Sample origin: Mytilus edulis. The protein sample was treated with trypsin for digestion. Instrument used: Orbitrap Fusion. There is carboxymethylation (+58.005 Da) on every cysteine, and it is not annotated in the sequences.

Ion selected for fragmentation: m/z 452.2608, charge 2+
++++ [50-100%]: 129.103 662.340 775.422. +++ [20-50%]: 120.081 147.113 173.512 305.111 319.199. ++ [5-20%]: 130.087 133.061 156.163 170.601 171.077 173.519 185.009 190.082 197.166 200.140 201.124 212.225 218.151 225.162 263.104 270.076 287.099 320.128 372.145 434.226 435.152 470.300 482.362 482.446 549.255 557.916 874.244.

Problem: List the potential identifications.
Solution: KLLDDTAK
Assignment confidence: 0.99
Alternative assignments: none in contention

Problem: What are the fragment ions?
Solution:
  129.10 y1-H2O
  662.34 y6
  775.42 y7
  147.11 y1
  319.20 y3
  434.23 y4
  549.26 y5
  130.09 y1-NH3
  218.15 y2
  470.30 b4
  200.14 y2-H2O
  225.16 b2-NH3
  201.12 y2-NH3

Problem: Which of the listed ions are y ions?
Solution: y1, y2, y3, y4, y5, y6 and y7.